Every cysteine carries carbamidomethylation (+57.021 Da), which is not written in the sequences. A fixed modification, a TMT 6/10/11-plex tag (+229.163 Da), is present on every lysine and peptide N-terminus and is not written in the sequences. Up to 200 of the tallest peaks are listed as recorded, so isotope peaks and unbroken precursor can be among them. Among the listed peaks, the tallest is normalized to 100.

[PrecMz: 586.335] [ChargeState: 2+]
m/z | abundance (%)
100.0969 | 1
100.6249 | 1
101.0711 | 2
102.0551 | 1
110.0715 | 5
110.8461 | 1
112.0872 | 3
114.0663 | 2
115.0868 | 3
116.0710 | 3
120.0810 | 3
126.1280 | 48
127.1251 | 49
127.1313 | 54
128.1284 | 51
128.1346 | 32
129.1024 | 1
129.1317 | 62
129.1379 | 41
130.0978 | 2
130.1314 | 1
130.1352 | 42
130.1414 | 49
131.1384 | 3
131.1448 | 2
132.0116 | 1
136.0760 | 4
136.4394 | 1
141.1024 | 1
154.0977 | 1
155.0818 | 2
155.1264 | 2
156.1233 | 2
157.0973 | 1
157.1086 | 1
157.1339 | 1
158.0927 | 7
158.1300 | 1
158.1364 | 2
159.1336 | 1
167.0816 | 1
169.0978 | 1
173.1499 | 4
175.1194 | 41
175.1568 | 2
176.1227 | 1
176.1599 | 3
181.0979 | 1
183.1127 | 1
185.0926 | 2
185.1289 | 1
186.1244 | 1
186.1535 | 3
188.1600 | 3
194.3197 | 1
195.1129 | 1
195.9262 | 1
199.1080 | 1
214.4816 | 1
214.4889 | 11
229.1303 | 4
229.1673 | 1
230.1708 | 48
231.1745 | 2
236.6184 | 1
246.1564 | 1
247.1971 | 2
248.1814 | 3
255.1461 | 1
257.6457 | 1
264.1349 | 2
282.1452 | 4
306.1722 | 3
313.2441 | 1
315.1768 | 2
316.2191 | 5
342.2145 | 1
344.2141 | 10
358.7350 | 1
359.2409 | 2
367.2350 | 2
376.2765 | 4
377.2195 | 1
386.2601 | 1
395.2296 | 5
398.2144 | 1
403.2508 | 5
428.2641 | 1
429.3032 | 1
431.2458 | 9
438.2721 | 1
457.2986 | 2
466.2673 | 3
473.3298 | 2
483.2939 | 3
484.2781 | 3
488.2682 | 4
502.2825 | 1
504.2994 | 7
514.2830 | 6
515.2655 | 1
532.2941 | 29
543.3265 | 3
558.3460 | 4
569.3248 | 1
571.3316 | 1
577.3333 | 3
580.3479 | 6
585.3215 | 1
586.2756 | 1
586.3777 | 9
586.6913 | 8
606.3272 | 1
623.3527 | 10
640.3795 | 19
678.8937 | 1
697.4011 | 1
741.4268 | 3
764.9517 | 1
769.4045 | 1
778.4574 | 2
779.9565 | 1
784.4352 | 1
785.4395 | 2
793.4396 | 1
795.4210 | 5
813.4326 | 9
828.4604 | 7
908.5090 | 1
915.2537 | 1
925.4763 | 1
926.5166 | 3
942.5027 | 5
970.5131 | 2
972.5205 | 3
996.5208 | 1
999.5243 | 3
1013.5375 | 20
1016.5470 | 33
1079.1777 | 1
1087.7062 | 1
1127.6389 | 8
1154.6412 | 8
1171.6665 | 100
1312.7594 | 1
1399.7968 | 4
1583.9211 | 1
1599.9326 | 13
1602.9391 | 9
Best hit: NSTPPSLAR, 0.99
Molecular formula: C47[13C]4H87N14[15N]O16
Intensity explained: 75%
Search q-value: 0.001
Source protein: Zinc finger C2HC domain-containing protein 1A (ZC2HC1A, Q96GY0)
Stretches of unproven order: P5-S6
Peak identities:
1171.6665	precursor
129.1317	reporter
127.1313	reporter
128.1284	reporter
127.1251	reporter
130.1414	reporter
126.1280	reporter
230.1708	cleaved tag
130.1352	reporter
129.1379	reporter
175.1194	y1
128.1346	reporter
532.2941	b3
640.3795	y6
344.2141	b1
623.3527	y6-NH3
813.4326	b6
431.2458	b2
828.4604	y8
158.0927	y1-NH3
504.2994	a3
514.2830	b3-H2O
403.2508	a2
795.4210	b6-H2O
316.2191	a1
395.2296	PPSL internal
282.1452	PPS internal
229.1303	y2-NH3
112.0872	immonium R-NH3
741.4268	y7
926.5166	b7
577.3333	precursor-H2O(2+)
131.1384	reporter
543.3265	y5
466.2673	PPSLA internal
231.1745	cleaved tag+i
785.4395	a6
131.1448	reporter
264.1349	PPS-H2O internal
359.2409	y3
246.1564	y2
157.1086	y1-H2O
515.2655	b3-NH3
176.1227	y1+i
908.5090	b7-H2O
342.2145	y3-NH3
428.2641	y4-H2O
130.1314	reporter

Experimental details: Sample origin: Homo sapiens. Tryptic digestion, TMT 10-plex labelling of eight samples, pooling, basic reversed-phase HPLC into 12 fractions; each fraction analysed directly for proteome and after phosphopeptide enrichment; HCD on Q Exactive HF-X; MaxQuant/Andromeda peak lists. The sample: strain: iPSC line with NKX2-1 GFP and SFTPC tdTomato reporters; material: iPSC-derived alveolar epithelial type 2 cells; genotype: doxycycline-inducible KRAS G12D in AAVS1; extract: whole proteome; tmt mix: doxycycline vs vehicle. The protease used was trypsin. Measured on Q Exactive HF-X. Fragment m/z values are singly charged equivalents where a charge could be assigned, and as recorded otherwise.